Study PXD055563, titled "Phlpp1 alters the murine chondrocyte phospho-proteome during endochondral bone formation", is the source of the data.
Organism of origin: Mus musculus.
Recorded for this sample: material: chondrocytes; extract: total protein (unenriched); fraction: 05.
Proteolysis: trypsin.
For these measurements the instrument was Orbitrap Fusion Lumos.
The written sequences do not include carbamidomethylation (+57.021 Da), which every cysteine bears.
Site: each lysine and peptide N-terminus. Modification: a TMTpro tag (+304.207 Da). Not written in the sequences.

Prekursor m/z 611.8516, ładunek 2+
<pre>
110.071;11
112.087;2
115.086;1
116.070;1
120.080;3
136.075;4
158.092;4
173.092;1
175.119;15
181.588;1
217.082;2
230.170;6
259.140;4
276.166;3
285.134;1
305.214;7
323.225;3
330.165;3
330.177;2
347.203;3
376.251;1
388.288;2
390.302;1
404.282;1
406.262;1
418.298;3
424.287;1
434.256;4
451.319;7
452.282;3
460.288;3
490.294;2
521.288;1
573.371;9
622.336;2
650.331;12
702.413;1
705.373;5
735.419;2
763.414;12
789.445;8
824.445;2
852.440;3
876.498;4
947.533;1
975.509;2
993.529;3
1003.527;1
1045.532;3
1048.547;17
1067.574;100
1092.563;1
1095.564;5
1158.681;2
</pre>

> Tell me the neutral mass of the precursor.
Multiplying (m/z − 1.00728) by 2 gives a neutral mass of 1221.689 Da.

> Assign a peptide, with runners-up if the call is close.
ESELLATR
Confidence: 99%

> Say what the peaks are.
112.087 is imm. R-NH3 | 158.092 is y(1)-NH3 | 175.119 is y(1) | 259.140 is y(2)-NH3 | 276.166 is y(2) | 305.214 is tag ion | 330.165 is int(SEL) | 330.177 is y(3)-NH3 | 347.203 is y(3) | 406.262 is a(1) | 434.256 is b(1) | 460.288 is y(4) | 521.288 is b(2) | 573.371 is y(5) | 622.336 is a(3) | 650.331 is b(3) | 702.413 is y(6) | 735.419 is a(4) | 763.414 is b(4) | 789.445 is y(7) | 876.498 is b(5) | 947.533 is b(6)